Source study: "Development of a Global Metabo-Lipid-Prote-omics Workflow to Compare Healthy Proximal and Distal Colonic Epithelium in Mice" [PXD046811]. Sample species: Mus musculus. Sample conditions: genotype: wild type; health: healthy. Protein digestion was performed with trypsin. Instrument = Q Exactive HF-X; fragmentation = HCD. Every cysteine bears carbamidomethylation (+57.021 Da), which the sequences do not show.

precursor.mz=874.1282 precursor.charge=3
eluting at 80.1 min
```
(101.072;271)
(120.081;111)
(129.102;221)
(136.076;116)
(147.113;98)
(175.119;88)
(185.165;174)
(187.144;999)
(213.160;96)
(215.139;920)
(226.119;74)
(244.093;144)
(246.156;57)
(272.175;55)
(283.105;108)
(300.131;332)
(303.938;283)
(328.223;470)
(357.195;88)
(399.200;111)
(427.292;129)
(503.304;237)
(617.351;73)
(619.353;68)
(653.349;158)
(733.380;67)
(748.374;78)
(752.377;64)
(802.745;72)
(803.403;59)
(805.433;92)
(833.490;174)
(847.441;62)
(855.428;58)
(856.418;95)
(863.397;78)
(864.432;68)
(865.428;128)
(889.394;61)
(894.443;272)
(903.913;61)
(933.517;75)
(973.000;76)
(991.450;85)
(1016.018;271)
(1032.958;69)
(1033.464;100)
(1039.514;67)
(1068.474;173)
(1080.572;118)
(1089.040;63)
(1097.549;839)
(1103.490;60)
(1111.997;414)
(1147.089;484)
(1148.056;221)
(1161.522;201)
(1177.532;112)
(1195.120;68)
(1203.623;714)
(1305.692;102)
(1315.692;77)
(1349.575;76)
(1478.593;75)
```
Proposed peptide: TILVYSRPPCQPQFSLTEPMKK, almost certain
Theoretical neutral mass: 2619.3553 Da | Matched intensity: 64% | Cleavages seen: 10 of 21 | Protein match: BRISC and BRCA1-A complex member 1 (Babam1, Q3UI43) | Species: Mus musculus | Order not shown by the fragments: T1-I2, S6-R7, P8-Q11, P12-Q13, S15-E18, P19-K21
Peak assignments: immonium Q at 101.07 | immonium F at 120.08 | y1-H2O at 129.10 | immonium Y at 136.08 | y1 at 147.11 | int LV-CO at 185.17 | a2 at 187.14 | int LV at 213.16 | b2 at 215.14 | int QP at 226.12 | b3 at 328.22 | int PMK at 357.20 | b4 at 427.29 | y4 at 503.30 | y11++ at 653.35 | b7 at 833.49 | y15++ at 894.44 | y8 at 933.52 | y17++ at 1016.02 | y9 at 1080.57 | y18-NH3++ at 1089.04 | y18++ at 1097.55 | y19++ at 1147.09 | y20-NH3++ at 1195.12 | y20++ at 1203.62 | y11 at 1305.69 | b11 at 1315.69